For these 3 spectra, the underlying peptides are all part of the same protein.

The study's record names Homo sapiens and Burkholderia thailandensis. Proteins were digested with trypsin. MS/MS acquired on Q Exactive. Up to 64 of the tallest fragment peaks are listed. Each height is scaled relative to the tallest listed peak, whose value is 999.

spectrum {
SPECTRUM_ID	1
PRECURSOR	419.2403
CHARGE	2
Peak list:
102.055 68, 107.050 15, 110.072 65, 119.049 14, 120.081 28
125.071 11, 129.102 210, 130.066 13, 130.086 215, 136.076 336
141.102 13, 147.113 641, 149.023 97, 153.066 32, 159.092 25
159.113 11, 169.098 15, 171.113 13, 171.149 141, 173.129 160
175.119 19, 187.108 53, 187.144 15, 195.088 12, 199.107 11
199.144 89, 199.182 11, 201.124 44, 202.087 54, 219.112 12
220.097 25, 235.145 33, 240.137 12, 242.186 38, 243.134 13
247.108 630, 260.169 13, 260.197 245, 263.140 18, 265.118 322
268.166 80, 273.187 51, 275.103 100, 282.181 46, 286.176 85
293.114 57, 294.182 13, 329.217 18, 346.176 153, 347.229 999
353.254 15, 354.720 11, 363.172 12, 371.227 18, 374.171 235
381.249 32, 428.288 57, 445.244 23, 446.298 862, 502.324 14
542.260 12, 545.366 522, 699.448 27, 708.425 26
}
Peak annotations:
ion	m/z
y3	347.229
y4	446.298
y1	147.113
y5	545.366
immonium Y	136.076
a2	265.118
y2	260.197
b3-18	374.171
y1-17	130.086
y1-18	129.102
SI-28 internal	173.129
VV-28 internal	171.149
b2-18	275.103
VV internal	199.144
VVS internal	286.176
VVS-18 internal	268.166
a1	102.055
b2	293.114
y4-18	428.288
VS internal	187.108
y5^2	273.187
SI internal	201.124
y2-18	242.186
YV-28 internal	235.145
y6	708.425
YV internal	263.140
y3-18	329.217
VS-18 internal	169.098
VS-28 internal	159.113
y6^2	354.720
Best match: EYVVSIK
Estimated confidence: 99%

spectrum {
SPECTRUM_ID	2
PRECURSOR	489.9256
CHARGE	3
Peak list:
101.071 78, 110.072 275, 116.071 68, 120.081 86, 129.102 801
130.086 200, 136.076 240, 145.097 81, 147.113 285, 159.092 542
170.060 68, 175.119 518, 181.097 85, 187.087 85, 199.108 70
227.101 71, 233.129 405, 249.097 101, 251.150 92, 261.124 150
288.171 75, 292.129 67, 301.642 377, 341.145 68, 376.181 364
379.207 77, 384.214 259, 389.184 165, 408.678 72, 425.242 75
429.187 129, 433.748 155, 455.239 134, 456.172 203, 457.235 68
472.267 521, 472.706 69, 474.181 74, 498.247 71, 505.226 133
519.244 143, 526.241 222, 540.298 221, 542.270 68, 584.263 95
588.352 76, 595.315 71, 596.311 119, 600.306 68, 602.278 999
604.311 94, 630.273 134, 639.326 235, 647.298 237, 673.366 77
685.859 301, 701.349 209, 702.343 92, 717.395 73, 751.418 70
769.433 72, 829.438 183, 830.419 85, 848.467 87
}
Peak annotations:
ion	m/z
y6	602.278
y1-18	129.102
a2	233.129
y6^2	301.642
y4	376.181
y12^2	685.859
y1	147.113
immonium H	110.072
b6^2	384.214
immonium Y	136.076
b5	639.326
b4	526.241
y10^2	540.298
y7	701.349
PEGGD internal	456.172
y1-17	130.086
y8	829.438
b3	389.184
b7^2	433.748
b2	261.124
y5	505.226
YQH internal	429.187
y6-18	584.263
HI internal	251.150
immonium Q	101.071
QHI internal	379.207
a4	498.247
PE internal	227.101
PE-28 internal	199.108
YQHI internal	542.270
PEGG internal	341.145
YQ internal	292.129
Best match: PYQHIKVPEGGDK
Estimated confidence: 99%

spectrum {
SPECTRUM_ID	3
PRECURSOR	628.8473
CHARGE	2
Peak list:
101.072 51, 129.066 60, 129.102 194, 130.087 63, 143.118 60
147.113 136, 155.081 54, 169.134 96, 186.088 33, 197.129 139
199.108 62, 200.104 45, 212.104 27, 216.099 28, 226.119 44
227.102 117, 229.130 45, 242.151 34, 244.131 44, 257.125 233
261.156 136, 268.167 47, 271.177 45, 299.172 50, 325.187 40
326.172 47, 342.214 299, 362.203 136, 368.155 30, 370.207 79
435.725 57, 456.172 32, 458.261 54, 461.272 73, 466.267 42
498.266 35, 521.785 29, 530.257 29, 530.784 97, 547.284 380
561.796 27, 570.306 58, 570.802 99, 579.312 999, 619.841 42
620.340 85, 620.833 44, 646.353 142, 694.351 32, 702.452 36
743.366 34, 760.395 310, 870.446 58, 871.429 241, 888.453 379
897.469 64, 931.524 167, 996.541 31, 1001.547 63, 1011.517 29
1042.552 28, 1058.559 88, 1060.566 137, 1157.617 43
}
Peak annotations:
ion	m/z
y11^2	579.312
b11-17^2	547.284
y3-18	342.214
y1-18	129.102
y9	931.524
b2	197.129
y10	1060.566
y2	261.156
y1	147.113
PE internal	227.102
y11-17^2	570.802
y10^2	530.784
a2	169.134
p-17^2	620.340
y4	461.272
b9	897.469
y1-17	130.087
PE-28 internal	199.108
y11-18^2	570.306
DKIT internal	458.261
b3	326.172
y2-17	244.131
y11	1157.617
p-18^2	619.841
y9^2	466.267
y6	702.452
PEGGD internal	456.172
b10	996.541
y10-18^2	521.785
y10-18	1042.552
Best match: VPEGGDKITVNK
Estimated confidence: 99%

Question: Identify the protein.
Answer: Isocitrate dehydrogenase [NADP] (icd, A0AAW9D094, Burkholderia thailandensis).

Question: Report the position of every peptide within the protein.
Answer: PYQHIKVPEGGDK (2-14), VPEGGDKITVNK (8-19), EYVVSIK (96-102).

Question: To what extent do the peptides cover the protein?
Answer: Coverage 6% (25/419 residues).